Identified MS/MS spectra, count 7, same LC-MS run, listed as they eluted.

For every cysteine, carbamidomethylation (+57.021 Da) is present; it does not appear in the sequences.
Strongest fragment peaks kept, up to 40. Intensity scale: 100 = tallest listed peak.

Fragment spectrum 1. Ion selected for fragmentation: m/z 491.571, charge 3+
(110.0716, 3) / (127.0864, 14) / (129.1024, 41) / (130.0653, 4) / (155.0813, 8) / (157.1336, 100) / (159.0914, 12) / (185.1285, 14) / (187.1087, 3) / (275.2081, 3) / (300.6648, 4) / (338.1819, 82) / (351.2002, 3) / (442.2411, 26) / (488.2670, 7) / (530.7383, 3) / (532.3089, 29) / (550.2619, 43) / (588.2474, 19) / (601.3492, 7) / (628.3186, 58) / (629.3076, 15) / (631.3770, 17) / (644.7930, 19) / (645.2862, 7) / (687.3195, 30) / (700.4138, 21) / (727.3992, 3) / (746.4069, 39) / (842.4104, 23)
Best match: AIIDNCVHPDYR
P(correct): 0.99
Calculated mass: 1471.6878 Da
Explained intensity: 48%
Protein match: Propionyl-CoA:succinate CoA transferase (scpC, Q88RH5)
Ions assigned: 338.1819: y2 | 550.2619: y4 | 530.7383: y8²⁺ | 588.2474: y9²⁺ | 644.7930: y10²⁺ | 185.1285: b2 | 687.3195: b6 | 157.1336: a2 | 110.0716: H immonium
Another precursor seems to contribute: GRVEWVDVDAAKK, charge 3, m/z 491.60; its peaks: 275.2081: y2 | 442.2411: b4 | 532.3089: y5 | 628.3186: b5 | 631.3770: y6 | 746.4069: y7 | 842.4104: b7

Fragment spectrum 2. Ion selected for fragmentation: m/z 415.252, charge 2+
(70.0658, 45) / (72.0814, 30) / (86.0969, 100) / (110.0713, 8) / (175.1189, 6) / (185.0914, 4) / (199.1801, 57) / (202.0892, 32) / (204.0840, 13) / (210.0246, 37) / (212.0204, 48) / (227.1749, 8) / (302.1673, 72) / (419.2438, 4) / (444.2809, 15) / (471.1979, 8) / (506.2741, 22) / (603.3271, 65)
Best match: LIPSIMR
P(correct): 0.98
Calculated mass: 828.4891 Da
Explained intensity: 67%
Protein match: Acetyl-coenzyme A carboxylase carboxyl transferase subunit beta (accD, Q88LD9)
Ions assigned: 175.1189: y1 | 419.2438: y3 | 506.2741: y4 | 603.3271: y5 | 302.1673: y5²⁺ | 227.1749: b2 | 199.1801: a2 | 185.0914: internal PS | 70.0658: P immonium | 86.0969: L/I immonium

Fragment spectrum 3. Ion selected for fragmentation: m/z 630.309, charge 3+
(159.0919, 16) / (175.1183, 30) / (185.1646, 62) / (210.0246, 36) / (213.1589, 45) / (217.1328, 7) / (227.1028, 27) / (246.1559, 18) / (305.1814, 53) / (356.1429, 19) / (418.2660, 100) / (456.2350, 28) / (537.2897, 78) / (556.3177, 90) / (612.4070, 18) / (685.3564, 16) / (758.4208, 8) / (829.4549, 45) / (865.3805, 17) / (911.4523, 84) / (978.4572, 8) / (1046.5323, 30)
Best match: KYDNGTWLPEEPAAAAR
P(correct): 0.90
Calculated mass: 1887.9115 Da
Explained intensity: 39%
Protein match: Protein GstA (gstA, Q88NP5)
Ions assigned: 175.1183: y1 | 246.1559: y2 | 556.3177: y6 | 685.3564: y7 | 911.4523: y9 | 456.2350: y9²⁺ | 865.3805: b7 | 978.4572: b8 | 356.1429: internal PEE | 159.0919: W immonium

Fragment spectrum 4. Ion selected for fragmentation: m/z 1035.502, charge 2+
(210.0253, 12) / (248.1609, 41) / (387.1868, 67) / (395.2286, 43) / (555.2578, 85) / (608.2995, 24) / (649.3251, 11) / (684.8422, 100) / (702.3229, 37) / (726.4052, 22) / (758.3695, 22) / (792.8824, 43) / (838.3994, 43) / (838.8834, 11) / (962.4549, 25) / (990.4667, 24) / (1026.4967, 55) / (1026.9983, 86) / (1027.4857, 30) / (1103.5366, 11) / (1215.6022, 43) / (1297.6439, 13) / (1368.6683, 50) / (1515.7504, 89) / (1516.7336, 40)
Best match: VLGHYRPQSCVAFCFTK
P(correct): 0.90
Calculated mass: 2068.9975 Da
Explained intensity: 70%
Protein match: ATP-dependent RNA helicase, specific for 23S rRNA (dbpA, Q88D75)
Ions assigned: 248.1609: y2 | 395.2286: y3 | 555.2578: y4 | 702.3229: y5 | 726.4052: b6 | 1297.6439: b11 | 649.3251: b11²⁺ | 1368.6683: b12 | 684.8422: b12²⁺ | 1515.7504: b13 | 758.3695: b13²⁺ | 838.3994: b14²⁺ | 962.4549: b16²⁺ | 1026.4967: precursor-H2O²⁺ | 1026.9983: precursor-NH3²⁺

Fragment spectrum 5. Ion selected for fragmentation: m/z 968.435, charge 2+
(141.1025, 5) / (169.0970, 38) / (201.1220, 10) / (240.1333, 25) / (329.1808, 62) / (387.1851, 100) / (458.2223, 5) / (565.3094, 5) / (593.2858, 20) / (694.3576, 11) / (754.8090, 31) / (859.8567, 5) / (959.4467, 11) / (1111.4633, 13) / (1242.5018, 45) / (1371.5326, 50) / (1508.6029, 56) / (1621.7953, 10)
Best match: TVQVHEMTMNGDVMGMR
P(correct): 0.90
Calculated mass: 1934.8471 Da
Explained intensity: 59%
Protein match: Transporter (PP_2380, Q88KB0)
Ions assigned: 593.2858: y5 | 1111.4633: y10 | 1242.5018: y11 | 1371.5326: y12 | 1508.6029: y13 | 754.8090: y13²⁺ | 201.1220: b2 | 329.1808: b3 | 565.3094: b5 | 859.8567: y15-NH3²⁺

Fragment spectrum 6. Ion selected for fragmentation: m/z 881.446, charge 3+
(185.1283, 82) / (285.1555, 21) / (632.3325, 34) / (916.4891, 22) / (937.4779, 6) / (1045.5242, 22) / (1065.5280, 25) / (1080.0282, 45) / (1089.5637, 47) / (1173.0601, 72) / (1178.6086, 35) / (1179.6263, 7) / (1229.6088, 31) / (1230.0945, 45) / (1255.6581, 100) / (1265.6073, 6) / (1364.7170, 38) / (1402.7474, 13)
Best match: IALGEGTEQFGHFPIEGNLSIAEGR
P(correct): 0.90
Calculated mass: 2641.3136 Da
Explained intensity: 68%
Protein match: Peptidoglycan-binding protein CsiV (PP_2147, Q88KZ2)
Ions assigned: 632.3325: y6 | 916.4891: y9 | 1045.5242: y10 | 1255.6581: y12 | 1402.7474: y13 | 1080.0282: y20²⁺ | 1173.0601: y22²⁺ | 1229.6088: y23²⁺ | 185.1283: b2 | 285.1555: internal GNL

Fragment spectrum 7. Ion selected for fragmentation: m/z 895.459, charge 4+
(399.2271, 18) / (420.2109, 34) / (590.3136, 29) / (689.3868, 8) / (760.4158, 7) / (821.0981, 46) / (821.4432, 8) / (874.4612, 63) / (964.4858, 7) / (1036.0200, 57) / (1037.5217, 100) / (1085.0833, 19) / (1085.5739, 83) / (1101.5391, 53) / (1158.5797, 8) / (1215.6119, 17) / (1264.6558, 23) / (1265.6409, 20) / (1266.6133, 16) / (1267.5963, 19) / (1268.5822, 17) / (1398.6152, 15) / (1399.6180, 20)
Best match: TDKPIVVVGSMRPGTAMSADGMLNLYNAVAVASDK
P(correct): 0.90
Calculated mass: 3577.7943 Da
Explained intensity: 55%
Protein match: Glutaminase-asparaginase (ansB, Q88K39)
Ions assigned: 420.2109: y4 | 590.3136: y6 | 689.3868: y7 | 760.4158: y8 | 874.4612: y9 | 1037.5217: y10 | 1264.6558: y12 | 1036.0200: b21²⁺ | 1101.5391: b22²⁺

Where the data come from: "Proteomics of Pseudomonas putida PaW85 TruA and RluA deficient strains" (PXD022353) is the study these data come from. Organism(s): Pseudomonas putida KT2440. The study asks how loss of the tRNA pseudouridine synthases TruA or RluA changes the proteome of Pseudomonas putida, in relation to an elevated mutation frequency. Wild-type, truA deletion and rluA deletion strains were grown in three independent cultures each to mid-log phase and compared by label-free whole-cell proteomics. Experimental condition: strain: PaW85 (KT2440 isogenic); material: whole cells; genotype: wild type; medium: M9 glucose + casamino acids; time: mid-log phase. The digesting enzyme was trypsin. Spectrometer: LTQ Orbitrap XL.